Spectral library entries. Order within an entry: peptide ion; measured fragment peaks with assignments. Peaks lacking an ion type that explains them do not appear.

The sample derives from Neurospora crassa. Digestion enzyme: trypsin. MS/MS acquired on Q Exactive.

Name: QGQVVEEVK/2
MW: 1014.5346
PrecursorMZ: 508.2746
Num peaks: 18
101.072 25 a1
102.056 19 imm E
129.103 100 y1-H2O
130.087 44 y1-NH3
147.113 64 y1
158.093 15 a2
168.078 13 b2-H2O
169.061 19 b2-NH3
186.087 29 b2
246.181 41 y2
296.136 15 b3-H2O
297.120 77 b3-NH3
357.214 13 y3-H2O
358.161 25 internal VEE
504.266 20 y4
603.336 26 y5
623.319 15 b6-H2O
752.359 15 b7-H2O
Estimated confidence: 99%

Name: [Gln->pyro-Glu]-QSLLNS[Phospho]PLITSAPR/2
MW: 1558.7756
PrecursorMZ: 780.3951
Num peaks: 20
101.072 14 imm Q
141.102 16 internal AP-CO
169.097 17 internal AP
175.119 42 y1
183.149 12 internal PL-CO
211.145 12 internal PL
238.119 12 internal SAP-H2O
255.145 25 y2-NH3
256.129 11 internal SAP
272.172 47 y2
312.156 11 b3
343.209 14 y3
430.241 28 y4
462.273 11 y9-H3PO4^2
531.290 100 y5
608.305 17 b6-H3PO4
644.375 35 y6
854.512 54 y8
923.534 16 y9-H3PO4
1037.574 27 y10-H3PO4
Estimated confidence: 99%